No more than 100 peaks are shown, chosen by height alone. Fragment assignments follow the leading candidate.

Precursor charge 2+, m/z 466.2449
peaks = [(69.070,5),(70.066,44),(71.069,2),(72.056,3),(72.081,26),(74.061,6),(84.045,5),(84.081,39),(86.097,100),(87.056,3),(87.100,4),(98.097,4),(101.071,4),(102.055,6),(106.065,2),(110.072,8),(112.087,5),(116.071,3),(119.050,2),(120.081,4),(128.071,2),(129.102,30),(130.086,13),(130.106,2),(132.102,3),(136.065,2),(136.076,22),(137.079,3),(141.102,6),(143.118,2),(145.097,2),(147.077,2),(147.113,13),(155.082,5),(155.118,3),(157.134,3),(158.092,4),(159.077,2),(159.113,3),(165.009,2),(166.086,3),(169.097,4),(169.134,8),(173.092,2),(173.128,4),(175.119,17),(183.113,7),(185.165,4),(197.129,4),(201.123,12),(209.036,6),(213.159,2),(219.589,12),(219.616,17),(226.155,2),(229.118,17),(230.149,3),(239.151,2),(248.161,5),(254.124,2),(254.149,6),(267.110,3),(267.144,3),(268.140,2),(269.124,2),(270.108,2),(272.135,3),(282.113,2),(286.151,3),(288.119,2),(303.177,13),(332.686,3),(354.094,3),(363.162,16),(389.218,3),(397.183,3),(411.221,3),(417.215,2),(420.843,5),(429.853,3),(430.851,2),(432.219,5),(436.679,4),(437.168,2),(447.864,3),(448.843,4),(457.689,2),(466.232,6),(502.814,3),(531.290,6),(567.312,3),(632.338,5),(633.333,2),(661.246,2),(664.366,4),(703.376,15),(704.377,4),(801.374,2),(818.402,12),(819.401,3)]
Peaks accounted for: y1 175.119, y2 303.177, y3 432.219, y4 531.290, y5 632.338, y6 703.376, y7 818.402, b2 229.118, y1-NH3 158.092, y2-NH3 286.151, y7-NH3 801.374, a2 201.123, internal-DAT-H2O 270.108, internal-DAT 288.119, immonium V 72.081, immonium T 74.061, immonium E-H2O 84.045, immonium L/I 86.097, immonium Q 101.071, immonium E 102.055, immonium R-NH3 112.087, immonium L/I M+1 87.100, y6 M+1 704.377, y7 M+1 819.401
Candidates, best first: {"IDATVEQR": 0.99}
Backbone bonds with an ion: 7 of 7 | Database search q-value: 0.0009 | Observed mass: 930.475 Da

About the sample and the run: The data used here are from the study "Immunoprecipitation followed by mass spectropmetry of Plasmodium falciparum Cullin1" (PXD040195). Sample source (organism): Plasmodium falciparum 3D7. Conditions of this sample: material: parasite lysate (asexual erythrocytic stages); genotype: GFP-expressing control; treatment: GFP-Trap immunoprecipitation; time: asynchronous culture; medium: RPMI 1640-albumax with human erythrocytes; extract: GFP-Trap eluate, in-gel tryptic digest. Proteolytic enzyme: trypsin. Acquisition: HCD on Q Exactive HF.